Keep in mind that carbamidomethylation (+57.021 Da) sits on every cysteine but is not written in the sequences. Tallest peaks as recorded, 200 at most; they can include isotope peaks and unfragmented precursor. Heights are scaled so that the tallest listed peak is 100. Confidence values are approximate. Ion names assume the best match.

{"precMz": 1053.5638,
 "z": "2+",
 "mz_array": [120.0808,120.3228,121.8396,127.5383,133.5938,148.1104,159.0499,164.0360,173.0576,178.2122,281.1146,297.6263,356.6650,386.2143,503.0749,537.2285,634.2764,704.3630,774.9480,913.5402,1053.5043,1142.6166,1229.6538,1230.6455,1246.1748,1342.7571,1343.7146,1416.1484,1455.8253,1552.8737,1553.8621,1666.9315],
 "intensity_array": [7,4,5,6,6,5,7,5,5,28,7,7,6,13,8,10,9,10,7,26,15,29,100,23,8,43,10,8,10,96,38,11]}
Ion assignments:
| m/z | ion |
|---|---|
| 173.0576 | internal GD |
| 386.2143 | y4 |
| 537.2285 | b6-NH3 |
| 634.2764 | b7-NH3 |
| 913.5402 | y9 |
| 1142.6166 | y12 |
| 1229.6538 | y13 |
| 1342.7571 | y14 |
| 1455.8253 | y15 |
| 1552.8737 | y16 |
| 1666.9315 | y17 |
Top candidate: VGGPENPLLSGGDLSTIIGPGR
Assignment confidence: 90%
Modifications: none; Theoretical neutral mass: 2105.1117 Da; Intensity explained: 62%; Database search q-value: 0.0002

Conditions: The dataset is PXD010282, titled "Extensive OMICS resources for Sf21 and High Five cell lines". Species listed for the study: Spodoptera frugiperda and Trichoplusia ni. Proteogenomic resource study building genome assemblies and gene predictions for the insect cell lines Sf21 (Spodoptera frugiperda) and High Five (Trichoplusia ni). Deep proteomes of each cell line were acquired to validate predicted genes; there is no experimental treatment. Experimental condition: strain: High Five; material: cells; extract: tryptic peptides, high pH reversed-phase prefractionated; method: MaxQuant Andromeda peak list, HCD FTMS. The protease used was trypsin. Fragment peaks have been charge-reduced to 1+ wherever their charge could be determined.